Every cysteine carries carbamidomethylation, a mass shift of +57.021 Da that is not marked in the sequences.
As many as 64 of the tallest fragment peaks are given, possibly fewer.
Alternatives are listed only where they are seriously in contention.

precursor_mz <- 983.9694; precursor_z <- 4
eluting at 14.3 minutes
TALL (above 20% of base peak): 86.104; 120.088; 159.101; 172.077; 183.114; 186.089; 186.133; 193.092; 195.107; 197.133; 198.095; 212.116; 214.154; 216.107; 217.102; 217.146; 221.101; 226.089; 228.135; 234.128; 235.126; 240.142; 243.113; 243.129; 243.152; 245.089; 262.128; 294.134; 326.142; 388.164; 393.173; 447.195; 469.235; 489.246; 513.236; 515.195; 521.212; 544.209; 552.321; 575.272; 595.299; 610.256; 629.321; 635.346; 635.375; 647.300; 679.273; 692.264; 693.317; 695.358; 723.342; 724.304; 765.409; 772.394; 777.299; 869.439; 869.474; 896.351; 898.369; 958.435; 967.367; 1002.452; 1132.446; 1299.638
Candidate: AGLQNSWMNFIVNNGNLNVTNANFSNQTPHGGFNLK
Conf.: low, 60%
Not ruled out: something else [low, 40%]
Precursor neutral mass: 3931.848 Da
Ion assignments: 635.346 y6, 869.474 y8, 1299.638 y12, 1002.452 b9, 214.154 a3

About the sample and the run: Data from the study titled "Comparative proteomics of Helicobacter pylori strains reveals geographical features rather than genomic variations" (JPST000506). Recorded for this sample: organism: Helicobacter pylori. Digestion enzyme: trypsin.